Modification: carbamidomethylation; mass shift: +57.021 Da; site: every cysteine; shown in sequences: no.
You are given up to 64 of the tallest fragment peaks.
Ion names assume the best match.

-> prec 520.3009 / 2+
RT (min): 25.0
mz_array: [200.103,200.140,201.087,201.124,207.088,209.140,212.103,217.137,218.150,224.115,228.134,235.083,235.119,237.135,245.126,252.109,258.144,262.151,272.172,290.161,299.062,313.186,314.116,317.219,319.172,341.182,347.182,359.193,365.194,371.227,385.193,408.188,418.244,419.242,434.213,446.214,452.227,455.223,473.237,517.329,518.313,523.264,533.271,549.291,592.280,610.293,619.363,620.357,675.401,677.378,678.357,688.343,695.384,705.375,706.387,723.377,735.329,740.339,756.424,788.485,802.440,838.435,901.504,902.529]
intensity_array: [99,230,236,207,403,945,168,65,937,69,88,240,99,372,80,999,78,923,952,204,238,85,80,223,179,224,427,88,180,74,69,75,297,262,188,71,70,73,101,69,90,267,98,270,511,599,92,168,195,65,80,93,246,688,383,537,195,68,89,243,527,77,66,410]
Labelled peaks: 218.150 y2 +AK; 317.219 y3 +V; 517.329 y5 +SL; 675.401 y7 +SA; 788.485 y8 +L; 902.529 y9 +N; 252.109 b2 +HN; 365.194 b3 +L; 452.227 b4 +S; 523.264 b5 +A; 610.293 b6 +S; 723.377 b7 +L; 200.140 y2-H2O; 201.124 y2-NH3; 235.083 b2-NH3; 347.182 b3-H2O; 434.213 b4-H2O; 592.280 b6-H2O; 705.375 b7-H2O; 224.115 a2; 695.384 a7; 228.134 NL internal; 359.193 LSAS internal; 371.227 ASLV internal
ID: HNLSASLVAK (99%)
PTMs: none | Chemical formula: C45H78N14O14 | Intensity explained: 47% | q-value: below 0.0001 | Protein's organism: Leishmania mexicana | Neutral mass: 1038.587 Da | Residues whose order the peaks leave open: A9-K10

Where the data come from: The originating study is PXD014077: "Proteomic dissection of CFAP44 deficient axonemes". Taxon: Leishmania mexicana MHOM/GT/2001/U1103. Sample details: strain: MHOM/GT/2001/U1103 Cas9 T7; material: flagellar skeletons (axonemes) of promastigotes; genotype: parental (Cas9 T7); extract: detergent- and salt-insoluble flagellar skeleton fraction. The proteins underwent trypsin digestion. Tandem mass spectra were obtained on Q Exactive by means of HCD fragmentation.